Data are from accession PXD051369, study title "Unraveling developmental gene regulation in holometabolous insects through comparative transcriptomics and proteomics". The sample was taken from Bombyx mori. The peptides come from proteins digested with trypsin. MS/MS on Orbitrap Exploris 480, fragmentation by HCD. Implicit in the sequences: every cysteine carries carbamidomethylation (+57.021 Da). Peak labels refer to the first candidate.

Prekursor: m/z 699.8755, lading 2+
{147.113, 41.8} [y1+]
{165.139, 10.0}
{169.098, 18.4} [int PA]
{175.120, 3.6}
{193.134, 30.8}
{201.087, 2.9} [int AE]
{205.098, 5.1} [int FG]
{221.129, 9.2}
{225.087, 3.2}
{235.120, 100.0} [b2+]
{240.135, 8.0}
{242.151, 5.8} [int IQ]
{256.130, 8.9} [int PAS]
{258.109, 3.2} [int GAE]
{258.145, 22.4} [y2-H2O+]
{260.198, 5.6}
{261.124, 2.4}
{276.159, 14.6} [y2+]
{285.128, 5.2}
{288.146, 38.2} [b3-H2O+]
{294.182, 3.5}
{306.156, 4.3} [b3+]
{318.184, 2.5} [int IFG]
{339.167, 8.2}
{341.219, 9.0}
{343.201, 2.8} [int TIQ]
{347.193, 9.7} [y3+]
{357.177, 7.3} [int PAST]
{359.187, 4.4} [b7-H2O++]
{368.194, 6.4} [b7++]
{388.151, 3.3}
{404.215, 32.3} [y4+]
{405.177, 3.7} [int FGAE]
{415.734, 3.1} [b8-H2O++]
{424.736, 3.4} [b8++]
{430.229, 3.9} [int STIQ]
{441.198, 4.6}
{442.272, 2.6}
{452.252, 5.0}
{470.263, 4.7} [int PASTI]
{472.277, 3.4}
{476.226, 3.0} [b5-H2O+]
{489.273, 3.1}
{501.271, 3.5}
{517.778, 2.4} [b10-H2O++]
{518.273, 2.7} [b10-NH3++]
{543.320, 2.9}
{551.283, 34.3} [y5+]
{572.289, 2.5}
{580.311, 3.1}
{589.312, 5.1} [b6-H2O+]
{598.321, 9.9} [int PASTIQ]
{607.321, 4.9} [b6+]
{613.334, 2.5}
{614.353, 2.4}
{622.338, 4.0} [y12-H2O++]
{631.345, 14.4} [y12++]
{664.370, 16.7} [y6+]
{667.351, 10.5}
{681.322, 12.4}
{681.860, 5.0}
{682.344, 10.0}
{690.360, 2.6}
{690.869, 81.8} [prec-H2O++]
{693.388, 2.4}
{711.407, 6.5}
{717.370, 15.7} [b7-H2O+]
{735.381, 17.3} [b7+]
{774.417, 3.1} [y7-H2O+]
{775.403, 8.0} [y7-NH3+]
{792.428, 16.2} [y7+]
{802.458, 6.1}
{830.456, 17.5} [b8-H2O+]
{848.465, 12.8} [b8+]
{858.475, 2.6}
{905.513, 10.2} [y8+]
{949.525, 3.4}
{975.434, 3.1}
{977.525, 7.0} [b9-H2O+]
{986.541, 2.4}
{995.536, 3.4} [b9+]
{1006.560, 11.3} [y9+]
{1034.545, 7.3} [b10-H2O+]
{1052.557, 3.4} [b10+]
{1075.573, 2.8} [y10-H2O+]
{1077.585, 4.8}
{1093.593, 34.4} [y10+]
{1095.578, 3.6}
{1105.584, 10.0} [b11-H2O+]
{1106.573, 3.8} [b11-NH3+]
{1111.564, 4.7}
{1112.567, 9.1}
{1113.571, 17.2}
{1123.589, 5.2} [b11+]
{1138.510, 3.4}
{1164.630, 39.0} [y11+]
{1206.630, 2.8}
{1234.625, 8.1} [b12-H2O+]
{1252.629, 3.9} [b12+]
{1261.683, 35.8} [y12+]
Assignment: HPASTIQIFGAEK, probability 0.99
Chemical formula: C63H99N17O19
Monoisotopic mass: 1397.7303 Da
Mass error: +4.4 ppm
Backbone bonds with an ion: 12 of 12
Source protein: Nucleolar protein 58 (101742458, A0A8R2AP36)
Protein's organism: Bombyx mori
Precursor neutral mass: 1397.736 Da